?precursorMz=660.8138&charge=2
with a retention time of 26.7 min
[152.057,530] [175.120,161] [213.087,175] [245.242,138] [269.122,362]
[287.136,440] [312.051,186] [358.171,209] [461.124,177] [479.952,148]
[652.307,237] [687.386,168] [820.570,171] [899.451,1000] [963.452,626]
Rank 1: ATNAPDVTASM[+15.9949]AR, probability 90%
Mods: oxidation on M11
Monoisotopic mass: 1319.6140 Da
Explained intensity: 68%
Bond coverage: 4 of 12
Protein's organism: Cupriavidus metallidurans
Measured neutral mass: 1319.613 Da
Stretches of unproven order: A1-N3, P5-V7, T8-A12
Matched peaks:
- 175.12: y1
- 652.31: y6
- 963.45: y9
- 287.14: b3
- 358.17: b4
- 899.45: y9-CH4SO
- 269.12: b3-H2O
- 213.09: PD internal

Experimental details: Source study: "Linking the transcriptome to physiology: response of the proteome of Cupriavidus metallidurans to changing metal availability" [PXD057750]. The material is from Cupriavidus metallidurans CH34. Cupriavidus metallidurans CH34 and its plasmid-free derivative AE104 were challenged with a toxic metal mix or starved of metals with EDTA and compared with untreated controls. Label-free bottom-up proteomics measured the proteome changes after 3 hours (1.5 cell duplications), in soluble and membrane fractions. Conditions of this sample: medium: Tris-buffered mineral salt medium with sodium gluconate. Digestion: trypsin. Acquisition: HCD on Orbitrap Exploris 480.